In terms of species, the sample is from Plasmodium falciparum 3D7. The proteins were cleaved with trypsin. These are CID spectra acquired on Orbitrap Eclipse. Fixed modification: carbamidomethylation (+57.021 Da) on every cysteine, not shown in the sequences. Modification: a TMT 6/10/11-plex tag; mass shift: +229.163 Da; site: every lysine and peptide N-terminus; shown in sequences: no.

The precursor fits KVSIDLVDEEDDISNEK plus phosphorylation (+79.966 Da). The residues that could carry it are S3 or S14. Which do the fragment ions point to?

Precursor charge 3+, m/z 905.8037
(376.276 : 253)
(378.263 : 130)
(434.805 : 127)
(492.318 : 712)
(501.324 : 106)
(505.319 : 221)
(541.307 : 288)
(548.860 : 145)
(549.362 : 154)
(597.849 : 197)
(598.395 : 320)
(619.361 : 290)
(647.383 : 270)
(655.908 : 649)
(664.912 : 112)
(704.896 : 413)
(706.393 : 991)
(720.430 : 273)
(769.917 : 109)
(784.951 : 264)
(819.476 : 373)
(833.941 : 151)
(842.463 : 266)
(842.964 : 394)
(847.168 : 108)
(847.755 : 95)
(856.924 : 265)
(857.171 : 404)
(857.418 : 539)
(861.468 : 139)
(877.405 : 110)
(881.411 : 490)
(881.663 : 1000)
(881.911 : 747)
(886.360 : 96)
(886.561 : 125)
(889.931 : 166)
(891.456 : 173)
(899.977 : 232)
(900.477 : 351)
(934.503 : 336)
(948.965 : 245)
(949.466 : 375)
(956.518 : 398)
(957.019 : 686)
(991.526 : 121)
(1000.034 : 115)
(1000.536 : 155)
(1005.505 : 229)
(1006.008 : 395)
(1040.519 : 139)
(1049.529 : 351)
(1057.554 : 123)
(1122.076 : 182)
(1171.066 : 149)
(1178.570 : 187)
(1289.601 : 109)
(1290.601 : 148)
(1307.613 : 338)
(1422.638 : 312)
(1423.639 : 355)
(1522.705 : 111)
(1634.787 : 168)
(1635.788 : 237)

The modification is located at S3, i.e. KVS(ph)IDLVDEEDDISNEK. The signal assigned to b8++ at 704.896, y4 at 706.393 and y5 at 819.476 is compatible with S3 and not with S14.

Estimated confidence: 0.99
What each peak is: 376.276 [y1], 505.319 [y2], 619.361 [y3], 706.393 [y4], 819.476 [y5], 934.503 [y6], 1049.529 [y7], 1178.570 [y8], 1307.613 [y9], 1422.638 [y10], 1634.787 [y12], 541.307 [b5++], 597.849 [b6++], 647.383 [b7++], 704.896 [b8++], 833.941 [b10++], 891.456 [b11++], 948.965 [b12++], 1005.505 [b13++], 1289.601 [y9-H2O], 1290.601 [y9-NH3], 378.263 [b3-H3PO4++], 434.805 [b4-H3PO4++], 492.318 [b5-H3PO4++], 548.860 [b6-H3PO4++], 598.395 [b7-H3PO4++], 655.908 [b8-H3PO4++], 720.430 [b9-H3PO4++], 784.951 [b10-H3PO4++], 842.463 [b11-H3PO4++], 899.977 [b12-H3PO4++], 956.518 [b13-H3PO4++], 1000.034 [b14-H3PO4++], 1040.519 [b14-NH3++], 549.362 [b6-H3PO4++ M+1], 842.964 [b11-H3PO4++ M+1], 900.477 [b12-H3PO4++ M+1], 949.466 [b12++ M+1], 957.019 [b13-H3PO4++ M+1], 1000.536 [b14-H3PO4++ M+1], 1006.008 [b13++ M+1], 1423.639 [y10 M+1], 1635.788 [y12 M+1]